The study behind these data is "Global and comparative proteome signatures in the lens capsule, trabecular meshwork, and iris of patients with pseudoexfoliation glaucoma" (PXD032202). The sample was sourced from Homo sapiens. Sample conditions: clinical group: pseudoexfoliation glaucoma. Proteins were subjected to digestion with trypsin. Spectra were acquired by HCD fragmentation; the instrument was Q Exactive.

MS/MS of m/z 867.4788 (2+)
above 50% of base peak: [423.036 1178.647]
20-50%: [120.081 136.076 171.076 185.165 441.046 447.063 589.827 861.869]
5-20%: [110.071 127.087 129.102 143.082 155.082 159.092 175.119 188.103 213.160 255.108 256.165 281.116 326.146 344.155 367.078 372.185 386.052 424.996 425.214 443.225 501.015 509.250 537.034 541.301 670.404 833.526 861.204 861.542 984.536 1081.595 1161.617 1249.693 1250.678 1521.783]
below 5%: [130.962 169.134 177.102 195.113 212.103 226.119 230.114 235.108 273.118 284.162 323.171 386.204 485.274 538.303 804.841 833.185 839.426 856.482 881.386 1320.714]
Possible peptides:
1. IVGGSAAPPGAWPWLVR: 99%
PTMs: none
Formula: C83H124N22O19
Calculated mass: 1732.9413 Da
Backbone bonds with an ion: 9 of 16
Precursor neutral mass: 1732.943 Da
Residues the ladder does not order: I1-V2, G3-S5, G10-A11, P13-V16
Peak assignments: y1+ +R (175.119), y5+ (670.404), y6+ +W (856.482), y8+ +GA (984.536), y9+ +P (1081.595), y9++ (541.301), y10+ +P (1178.647), y10++ (589.827), y11+ +A (1249.693), y12+ +A (1320.714), y15+ +GGS (1521.783), b2+ +IV (213.160), b6+ (485.274), b7-H2O+ (538.303), a2+ (185.165), int(SAA-H2O) (212.103), int(PGA) (226.119), int(SAA) (230.114), int(GGSA) (273.118), int(APPG) (323.171), int(PPGAW) (509.250), imm(W) (159.092)